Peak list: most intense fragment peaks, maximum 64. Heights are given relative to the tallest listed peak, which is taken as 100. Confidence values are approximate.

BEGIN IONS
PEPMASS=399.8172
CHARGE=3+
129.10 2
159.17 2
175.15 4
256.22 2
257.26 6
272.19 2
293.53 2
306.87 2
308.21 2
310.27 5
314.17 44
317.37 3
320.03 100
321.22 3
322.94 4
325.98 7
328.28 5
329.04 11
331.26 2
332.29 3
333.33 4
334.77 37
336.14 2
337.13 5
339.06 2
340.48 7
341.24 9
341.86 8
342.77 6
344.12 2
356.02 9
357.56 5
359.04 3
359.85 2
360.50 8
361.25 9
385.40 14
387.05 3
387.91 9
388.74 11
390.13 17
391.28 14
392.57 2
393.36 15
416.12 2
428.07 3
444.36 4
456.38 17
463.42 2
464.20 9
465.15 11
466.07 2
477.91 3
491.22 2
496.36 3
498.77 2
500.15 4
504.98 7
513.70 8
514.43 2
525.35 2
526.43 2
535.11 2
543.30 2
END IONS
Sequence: unassigned
Precursor neutral mass: 1196.430 Da

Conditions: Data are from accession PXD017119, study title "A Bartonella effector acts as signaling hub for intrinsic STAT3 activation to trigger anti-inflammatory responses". Origin (species): Mus musculus. Spectrometer: LTQ Orbitrap Elite. Fragment masses are of low resolution, good to about 0.5 m/z.